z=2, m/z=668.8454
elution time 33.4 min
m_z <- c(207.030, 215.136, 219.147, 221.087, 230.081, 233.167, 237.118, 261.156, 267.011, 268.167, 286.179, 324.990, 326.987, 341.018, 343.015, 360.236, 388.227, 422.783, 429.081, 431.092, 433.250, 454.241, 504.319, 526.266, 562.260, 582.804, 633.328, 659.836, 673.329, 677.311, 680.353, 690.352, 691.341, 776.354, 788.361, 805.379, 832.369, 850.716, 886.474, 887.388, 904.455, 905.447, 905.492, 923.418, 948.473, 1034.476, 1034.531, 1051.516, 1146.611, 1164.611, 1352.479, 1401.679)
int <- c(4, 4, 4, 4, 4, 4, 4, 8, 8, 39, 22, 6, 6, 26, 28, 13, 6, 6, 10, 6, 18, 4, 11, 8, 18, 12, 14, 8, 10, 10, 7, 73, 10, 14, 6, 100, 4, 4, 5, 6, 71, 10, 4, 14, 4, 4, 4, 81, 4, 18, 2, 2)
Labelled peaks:
360.236  y3 +GRK
633.328  y6 +GSE
690.352  y7 +G
805.379  y8 +D
904.455  y9 +V
1051.516  y10 +F
526.266  y10 2+
1164.611  y11 +L
582.804  y11 2+
286.179  b3 +ATL
433.250  b4 +F
1034.476  b11
673.329  y7-NH3
788.361  y8-NH3
1146.611  y11-H2O
268.167  b3-H2O
659.836  parent-H2O 2+
Top candidate: ATLFVDGGSEGRK, very strong, 99%
Mods: none | Formula: C57H93N17O20 | Monoisotopic mass: 1335.6783 Da | Explained intensity: 65% | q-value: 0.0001 | Observed mass: 1335.676 Da | Residues whose order the peaks leave open: A1-T2, G8-E10, R12-K13

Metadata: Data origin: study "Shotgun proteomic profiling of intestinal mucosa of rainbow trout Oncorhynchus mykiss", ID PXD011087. Sample origin: Oncorhynchus mykiss. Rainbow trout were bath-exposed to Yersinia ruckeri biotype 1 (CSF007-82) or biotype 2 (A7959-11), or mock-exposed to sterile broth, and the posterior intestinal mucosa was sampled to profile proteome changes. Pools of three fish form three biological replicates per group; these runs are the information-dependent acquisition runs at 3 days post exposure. Experimental condition: material: posterior intestinal mucosa; treatment: Yersinia ruckeri biotype 1 (CSF007-82) bath exposure; time: 3 days post exposure; extract: FASP tryptic digest. Peptides were generated by digestion with trypsin. Spectrometer: TripleTOF 5600.